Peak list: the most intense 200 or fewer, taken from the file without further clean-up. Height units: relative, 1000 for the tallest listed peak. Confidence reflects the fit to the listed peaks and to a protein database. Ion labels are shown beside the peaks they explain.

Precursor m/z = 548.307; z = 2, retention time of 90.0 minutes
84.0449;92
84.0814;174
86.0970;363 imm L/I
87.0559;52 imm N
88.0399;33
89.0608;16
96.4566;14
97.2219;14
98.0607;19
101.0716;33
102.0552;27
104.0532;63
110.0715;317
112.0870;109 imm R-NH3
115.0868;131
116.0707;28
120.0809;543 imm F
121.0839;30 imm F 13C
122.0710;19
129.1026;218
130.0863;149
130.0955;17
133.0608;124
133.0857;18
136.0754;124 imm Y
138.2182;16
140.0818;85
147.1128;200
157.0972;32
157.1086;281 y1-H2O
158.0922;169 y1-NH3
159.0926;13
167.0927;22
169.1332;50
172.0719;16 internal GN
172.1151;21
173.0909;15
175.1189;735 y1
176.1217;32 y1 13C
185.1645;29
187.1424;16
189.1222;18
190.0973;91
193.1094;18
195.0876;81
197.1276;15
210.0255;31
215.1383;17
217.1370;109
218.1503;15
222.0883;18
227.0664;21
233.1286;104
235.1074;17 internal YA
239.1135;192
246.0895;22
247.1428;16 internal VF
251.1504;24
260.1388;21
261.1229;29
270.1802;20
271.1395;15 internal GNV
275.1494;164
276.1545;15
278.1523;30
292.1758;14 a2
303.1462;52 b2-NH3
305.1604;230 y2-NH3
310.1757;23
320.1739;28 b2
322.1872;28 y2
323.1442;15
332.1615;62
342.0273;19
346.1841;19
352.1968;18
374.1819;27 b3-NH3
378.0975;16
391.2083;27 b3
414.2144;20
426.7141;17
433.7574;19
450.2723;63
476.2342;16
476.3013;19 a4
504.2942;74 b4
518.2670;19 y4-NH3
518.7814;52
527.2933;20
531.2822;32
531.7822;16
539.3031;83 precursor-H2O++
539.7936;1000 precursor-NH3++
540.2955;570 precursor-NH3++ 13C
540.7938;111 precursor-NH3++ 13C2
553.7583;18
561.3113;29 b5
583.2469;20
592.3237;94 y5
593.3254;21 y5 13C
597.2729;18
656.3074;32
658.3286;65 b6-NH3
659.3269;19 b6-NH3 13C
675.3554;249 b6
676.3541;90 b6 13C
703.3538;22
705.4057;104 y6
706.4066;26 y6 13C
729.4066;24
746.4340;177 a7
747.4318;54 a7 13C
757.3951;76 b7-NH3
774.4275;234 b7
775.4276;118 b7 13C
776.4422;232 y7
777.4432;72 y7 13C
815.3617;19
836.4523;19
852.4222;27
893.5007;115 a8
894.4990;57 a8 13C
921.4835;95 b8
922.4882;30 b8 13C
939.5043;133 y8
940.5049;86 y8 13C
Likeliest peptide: RYAIGNVFR
Estimated probability: 99%
Calculated mass: 1094.5985 Da
Bond coverage: 8 of 8
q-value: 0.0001
From protein: Histidine--tRNA ligase (hisS, P56455)
Position in protein: 101-109
Protein's organism: Helicobacter pylori
Neutral mass: 1094.599 Da
Stretches of unproven order: none

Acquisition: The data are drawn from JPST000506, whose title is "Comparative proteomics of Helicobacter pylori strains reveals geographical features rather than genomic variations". Recorded for this sample: organism: Helicobacter pylori. Proteins were proteolysed with trypsin.